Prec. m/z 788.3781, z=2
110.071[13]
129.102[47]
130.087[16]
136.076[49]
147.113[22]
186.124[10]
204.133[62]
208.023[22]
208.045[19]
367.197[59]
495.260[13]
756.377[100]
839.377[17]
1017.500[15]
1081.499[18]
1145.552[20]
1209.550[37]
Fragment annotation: y1 +K = 147.113, y2 +G = 204.133, y3 +Y = 367.197, y4 +Q = 495.260, b7 = 839.377, b9 +LE = 1081.499, b10 +Q = 1209.550, y1-18 = 129.102, y1-17 = 130.087, y2-18 = 186.124, b9-64 = 1017.500, b10-64 = 1145.552, precursor-64^2+ = 756.377, imm. Y = 136.076
Interpretation: RAM[Oxidation]AYETLEQYGK, 90%
Precursor error: +1.1 ppm | Intensity explained: 90% | Backbone bonds with an ion: 5 of 12 | Protein's organism: Homo sapiens

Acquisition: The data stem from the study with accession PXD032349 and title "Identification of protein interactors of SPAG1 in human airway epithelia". This sample is of Homo sapiens origin. Enzyme used for proteolysis: trypsin. The instrument in this experiment was Q Exactive HF; ions were fragmented by HCD.